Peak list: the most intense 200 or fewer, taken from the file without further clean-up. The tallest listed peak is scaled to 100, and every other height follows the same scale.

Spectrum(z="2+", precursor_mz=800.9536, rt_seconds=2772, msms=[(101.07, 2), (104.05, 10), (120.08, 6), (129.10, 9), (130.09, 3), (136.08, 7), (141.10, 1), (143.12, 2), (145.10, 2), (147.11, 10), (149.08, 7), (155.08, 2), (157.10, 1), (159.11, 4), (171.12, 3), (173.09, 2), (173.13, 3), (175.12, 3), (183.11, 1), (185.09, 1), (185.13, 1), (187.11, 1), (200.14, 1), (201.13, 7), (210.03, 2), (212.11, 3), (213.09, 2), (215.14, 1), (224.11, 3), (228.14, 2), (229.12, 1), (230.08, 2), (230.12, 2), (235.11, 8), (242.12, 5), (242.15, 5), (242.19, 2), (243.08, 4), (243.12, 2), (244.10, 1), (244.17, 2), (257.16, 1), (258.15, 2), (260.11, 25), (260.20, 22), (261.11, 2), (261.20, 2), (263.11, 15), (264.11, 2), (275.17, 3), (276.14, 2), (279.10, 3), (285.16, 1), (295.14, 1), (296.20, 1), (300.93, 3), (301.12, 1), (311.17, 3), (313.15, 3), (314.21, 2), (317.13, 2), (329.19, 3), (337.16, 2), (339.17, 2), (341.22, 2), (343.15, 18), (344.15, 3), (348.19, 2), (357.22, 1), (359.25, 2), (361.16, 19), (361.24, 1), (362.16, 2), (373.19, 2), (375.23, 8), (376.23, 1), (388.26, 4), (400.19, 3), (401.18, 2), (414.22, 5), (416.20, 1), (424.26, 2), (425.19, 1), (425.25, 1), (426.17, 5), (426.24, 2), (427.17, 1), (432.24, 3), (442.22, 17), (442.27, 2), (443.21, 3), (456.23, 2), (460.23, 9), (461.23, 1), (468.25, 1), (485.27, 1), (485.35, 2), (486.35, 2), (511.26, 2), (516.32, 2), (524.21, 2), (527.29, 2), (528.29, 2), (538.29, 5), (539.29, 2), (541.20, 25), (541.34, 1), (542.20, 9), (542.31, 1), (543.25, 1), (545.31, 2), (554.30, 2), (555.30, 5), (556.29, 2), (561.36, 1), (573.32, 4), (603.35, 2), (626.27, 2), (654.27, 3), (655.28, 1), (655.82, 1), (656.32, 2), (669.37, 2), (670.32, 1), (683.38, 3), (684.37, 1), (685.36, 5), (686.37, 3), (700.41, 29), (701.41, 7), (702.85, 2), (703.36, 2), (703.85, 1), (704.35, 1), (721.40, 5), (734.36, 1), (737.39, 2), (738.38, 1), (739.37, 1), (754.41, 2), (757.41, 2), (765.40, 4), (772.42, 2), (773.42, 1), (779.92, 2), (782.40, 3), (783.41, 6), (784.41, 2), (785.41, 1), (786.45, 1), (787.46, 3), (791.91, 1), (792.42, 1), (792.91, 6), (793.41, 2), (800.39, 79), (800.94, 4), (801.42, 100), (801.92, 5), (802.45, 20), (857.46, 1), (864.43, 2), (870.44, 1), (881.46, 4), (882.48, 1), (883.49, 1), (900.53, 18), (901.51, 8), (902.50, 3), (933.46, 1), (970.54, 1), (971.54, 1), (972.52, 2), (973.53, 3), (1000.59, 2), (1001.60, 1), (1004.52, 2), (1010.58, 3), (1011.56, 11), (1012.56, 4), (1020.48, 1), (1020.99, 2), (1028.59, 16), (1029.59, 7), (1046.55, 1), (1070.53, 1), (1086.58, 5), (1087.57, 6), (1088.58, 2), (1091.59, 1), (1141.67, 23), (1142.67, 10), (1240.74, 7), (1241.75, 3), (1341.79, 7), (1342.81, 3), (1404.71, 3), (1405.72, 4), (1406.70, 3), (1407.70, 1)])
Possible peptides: {"MQTVIQVTPSQLQK": 0.99}
Monoisotopic mass: 1599.8654 Da
Mass error: +17.0 ppm
Cleavages seen: 11 of 13
Precursor neutral mass: 1599.893 Da
Identified fragments: 700.41: y_6 | 260.11: b_2 | 1141.67: y_10 | 361.16: b_3 | 343.15: b_3-H2O | 900.53: y_8 | 442.22: b_4-H2O | 1028.59: y_9 | 1011.56: y_9-NH3 | 104.05: M immonium | 1142.67: y_10 M+1 | 147.11: y_1 | 129.10: y_1-H2O | 460.23: b_4 | 1341.79: y_12 | 1029.59: y_9 M+1 | 701.41: y_6 M+1 | 201.13: internal-TV | 1240.74: y_11 | 783.41: b_7-NH3 | 555.30: b_5-H2O | 242.15: internal-IQ | 1012.56: y_9-NH3 M+1 | 388.26: y_3 | 243.08: b_2-NH3 | 130.09: y_1-NH3 | 275.17: y_2 | 344.15: b_3-H2O M+1 | 173.13: internal-TV-CO | 1010.58: y_9-H2O | 432.24: a_4 | 329.19: internal-QTV | 683.38: y_6-NH3 | 212.11: internal-QT-H2O | 1241.75: y_11 M+1 | 311.17: internal-QTV-H2O | 313.15: internal-PSQ | 228.14: internal-QV | 442.27: internal-QTVI | 230.12: internal-QT | 101.07: Q immonium | 258.15: y_2-NH3 | 341.22: internal-VIQ | 516.32: y_4 | 554.30: internal-PSQLQ | 362.16: b_3 M+1 | 426.24: internal-QVTP | 603.35: y_5 | 261.11: b_2 M+1 | 257.16: y_2-H2O | 183.11: internal-TV-H2O | 200.14: internal-QV-CO | 185.09: internal-PS | 157.10: internal-PS-CO | 295.14: internal-PSQ-H2O

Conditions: Recorded for this sample: material: bacterial cells; medium: meat simulation medium; time: exponential growth phase. Digested with trypsin. How were the spectra acquired? On Q Exactive HF-X, using HCD.